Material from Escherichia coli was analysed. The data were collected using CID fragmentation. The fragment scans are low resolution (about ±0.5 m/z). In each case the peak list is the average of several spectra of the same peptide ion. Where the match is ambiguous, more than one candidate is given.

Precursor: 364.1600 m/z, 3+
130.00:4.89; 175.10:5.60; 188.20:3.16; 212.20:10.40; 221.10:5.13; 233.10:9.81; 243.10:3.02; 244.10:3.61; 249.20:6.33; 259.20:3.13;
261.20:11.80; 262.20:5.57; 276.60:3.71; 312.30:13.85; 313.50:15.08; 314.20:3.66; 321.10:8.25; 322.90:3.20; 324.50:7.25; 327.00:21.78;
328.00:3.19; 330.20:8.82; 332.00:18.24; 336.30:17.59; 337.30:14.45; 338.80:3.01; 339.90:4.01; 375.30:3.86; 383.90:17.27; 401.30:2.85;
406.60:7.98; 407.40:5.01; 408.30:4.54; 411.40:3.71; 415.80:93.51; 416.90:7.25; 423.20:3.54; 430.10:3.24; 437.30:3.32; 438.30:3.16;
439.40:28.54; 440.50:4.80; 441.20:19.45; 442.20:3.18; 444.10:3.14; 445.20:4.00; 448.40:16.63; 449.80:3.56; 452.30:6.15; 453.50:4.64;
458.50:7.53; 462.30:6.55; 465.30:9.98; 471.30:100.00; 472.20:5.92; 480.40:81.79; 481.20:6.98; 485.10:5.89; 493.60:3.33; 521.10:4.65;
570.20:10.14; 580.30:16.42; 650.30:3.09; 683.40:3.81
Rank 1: MEM[Oxidation]LEEHR
Confidence in the match: 0.99
Calculated mass: 1089.4583 Da; Explained intensity: 49%; Backbone bonds with an ion: 7 of 7; Order not shown by the fragments: none
Explained peaks: 175.10 -> y1+, 233.10 -> a2+, 261.20 -> b2+ or b4++, 312.30 -> y2+, 415.80 -> y6++, 441.20 -> y3+, 442.20 -> y3+ iso1, 471.30 -> y7-H2O++, 480.40 -> y7++, 521.10 -> b4+, 570.20 -> y4+, 650.30 -> b5+, 683.40 -> y5+